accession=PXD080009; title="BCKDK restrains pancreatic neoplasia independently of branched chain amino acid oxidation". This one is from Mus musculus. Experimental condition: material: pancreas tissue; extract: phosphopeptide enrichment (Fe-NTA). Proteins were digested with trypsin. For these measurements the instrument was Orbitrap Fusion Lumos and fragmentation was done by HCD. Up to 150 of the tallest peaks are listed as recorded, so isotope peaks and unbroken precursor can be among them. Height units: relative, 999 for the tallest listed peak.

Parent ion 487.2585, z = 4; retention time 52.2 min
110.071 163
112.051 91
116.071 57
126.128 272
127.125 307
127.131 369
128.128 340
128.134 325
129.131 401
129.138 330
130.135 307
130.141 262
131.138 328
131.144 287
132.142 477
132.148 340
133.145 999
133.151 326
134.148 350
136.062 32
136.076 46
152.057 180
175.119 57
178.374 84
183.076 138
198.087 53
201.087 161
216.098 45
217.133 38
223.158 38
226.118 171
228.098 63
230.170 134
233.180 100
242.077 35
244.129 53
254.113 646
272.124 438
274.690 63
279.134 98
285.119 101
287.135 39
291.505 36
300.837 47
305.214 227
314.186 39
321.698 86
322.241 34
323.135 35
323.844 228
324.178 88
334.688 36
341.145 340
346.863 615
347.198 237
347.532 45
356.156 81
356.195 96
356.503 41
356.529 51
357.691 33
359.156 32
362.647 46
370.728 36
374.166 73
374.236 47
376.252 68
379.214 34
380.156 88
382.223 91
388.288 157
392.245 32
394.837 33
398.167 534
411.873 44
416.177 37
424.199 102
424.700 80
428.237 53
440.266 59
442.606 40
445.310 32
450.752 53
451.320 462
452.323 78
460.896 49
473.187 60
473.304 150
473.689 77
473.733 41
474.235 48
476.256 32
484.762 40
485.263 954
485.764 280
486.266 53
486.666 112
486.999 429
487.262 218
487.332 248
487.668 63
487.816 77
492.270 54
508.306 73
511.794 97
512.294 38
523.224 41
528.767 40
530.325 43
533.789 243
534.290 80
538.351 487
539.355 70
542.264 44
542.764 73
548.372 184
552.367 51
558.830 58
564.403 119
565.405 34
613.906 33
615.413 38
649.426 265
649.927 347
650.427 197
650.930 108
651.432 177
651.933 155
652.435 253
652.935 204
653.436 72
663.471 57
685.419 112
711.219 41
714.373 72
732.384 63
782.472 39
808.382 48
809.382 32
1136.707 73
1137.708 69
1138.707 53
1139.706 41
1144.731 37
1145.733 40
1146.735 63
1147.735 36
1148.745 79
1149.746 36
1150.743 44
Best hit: [TMTpro]-SSQRHS[Phospho]PPFSK[TMTpro]
Conf.: probable, 95%
Precursor mass error: -1.0 ppm; Measured neutral mass: 1945.005 Da
What each peak is:
110.071 imm. H
126.128 reporter
127.125 reporter
127.131 reporter
128.128 reporter
128.134 reporter
129.131 reporter
129.138 reporter
130.135 reporter
130.141 reporter
131.138 reporter
131.144 reporter
132.142 reporter
132.148 reporter
133.145 reporter
133.151 reporter
134.148 reporter
300.837 b5(3+)
305.214 whole tag
356.503 b6(3+)
382.223 b4(2+)
392.245 b1
440.266 y5(2+)
450.752 b5(2+)
451.320 y1
452.323 y1+i
485.263 b6-98(2+)
485.764 b6-98(2+)+i
486.266 b6-98(2+)+2i
487.262 precursor(4+)
533.789 b7-98(2+)
534.290 b7-98(2+)+i
538.351 y2
539.355 y2+i
685.419 y3
782.472 y4